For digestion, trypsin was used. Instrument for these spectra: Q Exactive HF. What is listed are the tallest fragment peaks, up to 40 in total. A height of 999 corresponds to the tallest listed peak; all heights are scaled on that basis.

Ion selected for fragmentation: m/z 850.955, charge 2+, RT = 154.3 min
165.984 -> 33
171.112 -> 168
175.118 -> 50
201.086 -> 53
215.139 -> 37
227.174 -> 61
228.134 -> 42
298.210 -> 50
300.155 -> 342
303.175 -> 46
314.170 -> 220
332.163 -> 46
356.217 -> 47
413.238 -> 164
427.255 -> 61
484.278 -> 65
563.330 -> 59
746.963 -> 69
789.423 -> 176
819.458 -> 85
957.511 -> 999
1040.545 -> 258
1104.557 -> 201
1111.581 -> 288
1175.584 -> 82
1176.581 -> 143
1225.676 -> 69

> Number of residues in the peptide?
Residue count: 16.

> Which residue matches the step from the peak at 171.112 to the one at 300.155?
The observed gap, 129.043, agrees with the residue mass of glutamate (E), 129.043.

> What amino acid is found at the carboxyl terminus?
Arginine, R.

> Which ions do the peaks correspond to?
175.118 = y1 +R; 303.175 = y3 +GA; 563.330 = y5 +FI; 789.423 = y7 +PE; 957.511 = y9 +PA; 1104.557 = y10 +M(ox); 1175.584 = y11 +A; 171.112 = b2 +VA; 300.155 = b3 +E; 413.238 = b4 +L; 1040.545 = y10-CH4SO; 1111.581 = y11-CH4SO; 201.086 = int. AE; 227.174 = int. LL; 298.210 = int. LLA; 314.170 = int. AEL; 332.163 = int. LAM(ox); 356.217 = int. ELL; 427.255 = int. AELL

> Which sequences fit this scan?
VAELLAM(ox)PAPEFIGAR
Confidence: 99%
Alternative assignments: none